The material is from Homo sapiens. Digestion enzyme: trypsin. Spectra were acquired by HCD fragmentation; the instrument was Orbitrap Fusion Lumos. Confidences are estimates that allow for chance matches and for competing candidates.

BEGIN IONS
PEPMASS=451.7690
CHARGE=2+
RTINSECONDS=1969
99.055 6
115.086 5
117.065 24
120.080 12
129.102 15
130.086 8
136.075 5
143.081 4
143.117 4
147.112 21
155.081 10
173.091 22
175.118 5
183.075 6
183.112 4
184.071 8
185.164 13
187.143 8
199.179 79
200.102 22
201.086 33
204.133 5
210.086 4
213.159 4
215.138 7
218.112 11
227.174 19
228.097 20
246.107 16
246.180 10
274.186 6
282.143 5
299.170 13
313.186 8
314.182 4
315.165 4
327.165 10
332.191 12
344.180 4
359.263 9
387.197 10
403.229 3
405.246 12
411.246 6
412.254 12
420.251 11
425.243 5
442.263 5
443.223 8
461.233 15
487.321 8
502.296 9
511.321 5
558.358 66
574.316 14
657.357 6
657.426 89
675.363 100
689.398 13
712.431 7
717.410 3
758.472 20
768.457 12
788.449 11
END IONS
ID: (+57.02)-STVAQLVK
Confidence: likely
Could also be: none close
Neutral mass: 901.523 Da
What each peak is:
* 117.065 = a1
* 129.102 = y1-18
* 130.086 = y1-17
* 147.112 = y1
* 218.112 = a2
* 228.097 = b2-18
* 246.107 = b2
* 246.180 = y2
* 299.170 = VAQ internal
* 313.186 = AQL internal
* 327.165 = b3-18
* 359.263 = y3
* 412.254 = VAQL internal
* 487.321 = y4
* 558.358 = y5
* 657.357 = b6
* 657.426 = y6
* 758.472 = y7